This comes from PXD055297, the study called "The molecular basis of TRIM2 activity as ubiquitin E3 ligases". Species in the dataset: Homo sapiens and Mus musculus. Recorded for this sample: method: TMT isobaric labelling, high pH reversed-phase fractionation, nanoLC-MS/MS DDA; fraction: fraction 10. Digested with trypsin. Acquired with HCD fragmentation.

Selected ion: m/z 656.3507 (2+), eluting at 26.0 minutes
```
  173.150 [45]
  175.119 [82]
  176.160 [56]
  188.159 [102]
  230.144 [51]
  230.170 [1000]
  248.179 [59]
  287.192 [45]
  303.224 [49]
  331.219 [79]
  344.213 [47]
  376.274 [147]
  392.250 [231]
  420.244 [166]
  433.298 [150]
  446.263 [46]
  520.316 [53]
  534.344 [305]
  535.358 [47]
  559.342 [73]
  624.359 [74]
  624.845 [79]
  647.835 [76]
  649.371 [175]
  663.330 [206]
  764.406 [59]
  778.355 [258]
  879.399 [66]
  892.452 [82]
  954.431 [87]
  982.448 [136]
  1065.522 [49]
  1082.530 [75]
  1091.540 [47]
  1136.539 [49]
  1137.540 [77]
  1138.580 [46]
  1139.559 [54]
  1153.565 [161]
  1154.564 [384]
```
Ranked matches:
* (tmt)-W(kyn)QDDTGK(tmt) (90%)
Modified residues: a TMT 6/10/11-plex tag on the N-terminus, oxidation to kynurenine on W1 and a TMT 6/10/11-plex tag on K7
Formula: C51[13C]8H92N12[15N]2O19
Calculated mass: 1310.6872 Da
Error: -0.3 ppm
Share of listed intensity explained: 58%
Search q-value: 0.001
Species: Mus musculus
Measured neutral mass: 1310.687 Da
Labelled peaks: {"intact tag": 230.170, "y(1)": 376.274, "a(1)": 392.250, "b(1)": 420.244, "y(2)": 433.298, "y(3)": 534.344, "prec-NH3++": 647.835, "y(4)": 649.371, "b(3)": 663.330, "y(5)": 764.406, "b(4)": 778.355, "b(5)": 879.399, "y(6)": 892.452}